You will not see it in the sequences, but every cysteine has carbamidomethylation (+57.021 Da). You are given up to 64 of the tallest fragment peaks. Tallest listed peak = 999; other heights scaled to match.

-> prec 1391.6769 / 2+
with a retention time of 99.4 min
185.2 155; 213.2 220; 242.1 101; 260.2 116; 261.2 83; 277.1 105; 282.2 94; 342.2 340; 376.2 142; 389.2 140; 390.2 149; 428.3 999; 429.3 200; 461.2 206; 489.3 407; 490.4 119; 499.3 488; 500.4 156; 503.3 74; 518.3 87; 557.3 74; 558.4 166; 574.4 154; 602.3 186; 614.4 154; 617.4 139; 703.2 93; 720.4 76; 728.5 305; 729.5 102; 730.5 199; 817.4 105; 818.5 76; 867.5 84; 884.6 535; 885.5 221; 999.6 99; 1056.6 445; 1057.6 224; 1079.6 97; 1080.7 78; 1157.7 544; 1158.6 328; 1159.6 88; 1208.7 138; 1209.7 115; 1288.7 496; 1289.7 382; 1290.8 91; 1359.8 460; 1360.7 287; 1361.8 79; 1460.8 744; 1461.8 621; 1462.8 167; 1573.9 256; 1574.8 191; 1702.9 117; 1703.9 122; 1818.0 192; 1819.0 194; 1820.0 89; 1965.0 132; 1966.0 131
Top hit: IVEFLQSFDEITAMTGDGVNDAPALK selected as M+1
ID confidence: 75%
Not ruled out: something unlisted (25%)
Neutral mass: 2781.339 Da (M+1 peak)
Interpreted peaks: 428.3 is y4, 1460.8 is y15, 1461.8 is y15 iso1, 1157.7 is y12, 884.6 is y9, 1288.7 is y13, 499.3 is y5, 1359.8 is y14, 1056.6 is y11, 489.3 is b4, 1289.7 is y13 iso1, 342.2 is b3, 1158.6 is y12 iso1, 728.5 is y7, 1360.7 is y14 iso1, 1573.9 is y16, 1057.6 is y11 iso1, 885.5 is y9 iso1, 213.2 is b2, 429.3 is y4 iso1, 730.5 is b6, 1819.0 is y18 iso1, 1818.0 is y18, 1574.8 is y16 iso1, 602.3 is b5, 500.4 is y5 iso1, 185.2 is a2, 614.4 is y6, 574.4 is a5, 1208.7 is b10, 1965.0 is y19, 1966.0 is y19 iso1, 1703.9 is y17 iso1, 490.4 is b4 iso1, 1702.9 is y17, 260.2 is y2, 1209.7 is b10 iso1, 817.4 is b7, 729.5 is y7 iso1, 999.6 is y10, 1079.6 is b9, 867.5 is y9-NH3, 1080.7 is b9 iso1

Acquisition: The specimen is from Homo sapiens. Conditions of this sample: material: skeletal muscle biopsy; clinical group: healthy (no neuromuscular disorder); extract: whole tissue protein lysate, tryptic digest. Cleaved with trypsin. Acquisition: HCD on Orbitrap Fusion Lumos. Fragments were measured at unit resolution, so match them within 0.5 m/z.